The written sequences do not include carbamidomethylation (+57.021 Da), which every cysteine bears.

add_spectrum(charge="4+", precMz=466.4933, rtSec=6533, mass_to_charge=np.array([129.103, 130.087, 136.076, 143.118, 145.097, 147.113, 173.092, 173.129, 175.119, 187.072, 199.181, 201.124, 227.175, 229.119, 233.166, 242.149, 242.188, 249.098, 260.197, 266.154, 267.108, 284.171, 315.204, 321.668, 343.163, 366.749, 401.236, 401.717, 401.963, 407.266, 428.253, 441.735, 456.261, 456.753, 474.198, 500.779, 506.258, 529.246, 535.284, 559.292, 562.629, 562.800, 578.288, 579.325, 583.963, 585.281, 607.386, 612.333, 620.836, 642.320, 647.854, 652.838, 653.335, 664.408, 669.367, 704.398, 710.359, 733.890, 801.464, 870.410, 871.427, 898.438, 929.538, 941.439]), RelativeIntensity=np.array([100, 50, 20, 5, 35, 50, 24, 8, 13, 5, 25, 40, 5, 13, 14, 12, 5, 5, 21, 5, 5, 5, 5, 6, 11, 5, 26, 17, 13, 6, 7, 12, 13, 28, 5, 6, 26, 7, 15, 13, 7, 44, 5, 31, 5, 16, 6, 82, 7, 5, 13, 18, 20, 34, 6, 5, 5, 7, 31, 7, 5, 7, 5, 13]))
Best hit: LKGEMM(ox)DLQHGSLFLK [almost certain]
PTMs: oxidation on M6 | Mass error: +0.6 ppm | Share of listed intensity explained: 44% | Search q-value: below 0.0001 | Taxon: Mus musculus | Measured neutral mass: 1861.944 Da | Stretches of unproven order: G3-E4, D7-L8, S12-L13
Peaks accounted for:
y_1+ 147.113
y_2+ 260.197
y_3+ 407.266
y_5+ 607.386
y_6+ 664.408
y_7+ 801.464
y_7++ 401.236
y_8+ 929.538
y_10++ 579.325
y_11++ 652.838
y_15+++ 583.963
b_2+ 242.188
b_4+ 428.253
b_5+ 559.292
y_1-H2O+ 129.103
y_1-NH3+ 130.087
y_8-H2O++ 456.261
y_8-NH3++ 456.753
y_11-CH4SO++ 620.836
y_11++ 13C 653.335

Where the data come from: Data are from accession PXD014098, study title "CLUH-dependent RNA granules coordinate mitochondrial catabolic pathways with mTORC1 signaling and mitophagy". The biological source of the sample is Mus musculus. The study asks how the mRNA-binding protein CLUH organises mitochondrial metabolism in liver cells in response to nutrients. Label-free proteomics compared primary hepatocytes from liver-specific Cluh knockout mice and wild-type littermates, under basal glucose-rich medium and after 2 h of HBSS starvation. Sample conditions: material: primary hepatocytes; genotype: liver-specific Cluh knockout. Proteolysis was carried out with trypsin. Mass spectrometer Q Exactive, fragmentation HCD.